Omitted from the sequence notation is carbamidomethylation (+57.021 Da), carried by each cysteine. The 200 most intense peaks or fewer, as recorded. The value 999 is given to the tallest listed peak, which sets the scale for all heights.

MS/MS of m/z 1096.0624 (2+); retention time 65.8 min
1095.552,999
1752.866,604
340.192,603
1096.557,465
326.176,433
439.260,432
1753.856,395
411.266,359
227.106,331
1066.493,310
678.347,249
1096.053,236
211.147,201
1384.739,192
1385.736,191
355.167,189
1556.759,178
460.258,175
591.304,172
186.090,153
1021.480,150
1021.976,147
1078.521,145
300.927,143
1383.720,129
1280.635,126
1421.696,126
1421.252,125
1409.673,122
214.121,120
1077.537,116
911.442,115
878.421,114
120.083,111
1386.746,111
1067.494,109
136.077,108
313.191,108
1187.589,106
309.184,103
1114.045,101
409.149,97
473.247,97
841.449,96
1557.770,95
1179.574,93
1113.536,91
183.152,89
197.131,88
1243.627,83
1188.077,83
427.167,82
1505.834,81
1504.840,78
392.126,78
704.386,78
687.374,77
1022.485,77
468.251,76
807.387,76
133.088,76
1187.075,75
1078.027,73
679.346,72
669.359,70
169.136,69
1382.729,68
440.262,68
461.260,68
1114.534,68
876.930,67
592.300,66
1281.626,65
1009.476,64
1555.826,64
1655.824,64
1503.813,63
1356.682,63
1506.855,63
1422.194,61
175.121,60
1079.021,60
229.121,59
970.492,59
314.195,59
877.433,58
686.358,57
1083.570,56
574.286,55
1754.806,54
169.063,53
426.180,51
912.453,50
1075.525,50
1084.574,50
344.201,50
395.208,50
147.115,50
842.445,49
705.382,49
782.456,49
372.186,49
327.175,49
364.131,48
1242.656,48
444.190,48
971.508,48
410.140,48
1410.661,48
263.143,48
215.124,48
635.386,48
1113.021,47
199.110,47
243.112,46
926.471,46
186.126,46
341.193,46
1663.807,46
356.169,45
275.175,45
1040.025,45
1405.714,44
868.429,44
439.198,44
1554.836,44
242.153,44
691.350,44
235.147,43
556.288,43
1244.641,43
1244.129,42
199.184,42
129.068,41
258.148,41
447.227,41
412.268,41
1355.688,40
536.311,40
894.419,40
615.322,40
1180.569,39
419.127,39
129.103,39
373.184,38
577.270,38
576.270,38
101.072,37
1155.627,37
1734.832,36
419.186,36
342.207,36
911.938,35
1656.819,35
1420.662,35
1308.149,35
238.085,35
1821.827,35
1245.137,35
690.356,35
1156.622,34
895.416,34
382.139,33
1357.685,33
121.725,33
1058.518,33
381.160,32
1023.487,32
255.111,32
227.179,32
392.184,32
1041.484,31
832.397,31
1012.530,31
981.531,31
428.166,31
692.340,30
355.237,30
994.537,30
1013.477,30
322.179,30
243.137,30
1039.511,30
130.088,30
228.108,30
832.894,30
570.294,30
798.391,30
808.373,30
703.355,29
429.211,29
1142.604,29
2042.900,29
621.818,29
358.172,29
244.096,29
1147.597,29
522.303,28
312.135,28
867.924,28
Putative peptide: LPEVPVFETIGMAEPWGYR
P(correct): 0.99
Precursor error: +12.9 ppm
Share of listed intensity explained: 38%
Bonds covered: 16 of 18
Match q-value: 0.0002
Neutral mass: 2190.110 Da
Order not shown by the fragments: P15-W16, G17-Y18
Interpreted peaks: 175.12 y1, 395.21 y3, 678.35 y5, 807.39 y6, 878.42 y7, 1009.48 y8, 1066.49 y9, 1179.57 y10, 1280.64 y11, 1409.67 y12, 1556.76 y13, 1655.82 y14, 1752.87 y15, 876.93 y15^2, 926.47 y16^2, 1039.51 y18^2, 211.15 b2, 340.19 b3, 439.26 b4, 536.31 b5, 635.39 b6, 782.46 b7, 1384.74 b13, 867.92 y15-18^2, 868.43 y15-17^2, 322.18 b3-18, 994.54 b9-18, 183.15 a2, 411.27 a4, 326.18 internal-PEV, 344.20 internal-PVF, 473.25 internal-PVFE, 522.30 internal-PEVPV, 120.08 immonium F, 136.08 immonium Y, 341.19 b3 M+1, 412.27 a4 M+1, 440.26 b4 M+1, 679.35 y5 M+1, 877.43 y15^2 M+1, 1067.49 y9 M+1, 1180.57 y10 M+1, 1385.74 b13 M+1, 1386.75 b13 M+2, 1557.77 y13 M+1, 1656.82 y14 M+1, 1753.86 y15 M+1

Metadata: Sample details: material: bacterial cells; medium: meat simulation medium; time: exponential growth phase. The digestion used trypsin. The spectra come from Q Exactive HF-X, and fragmentation was by HCD.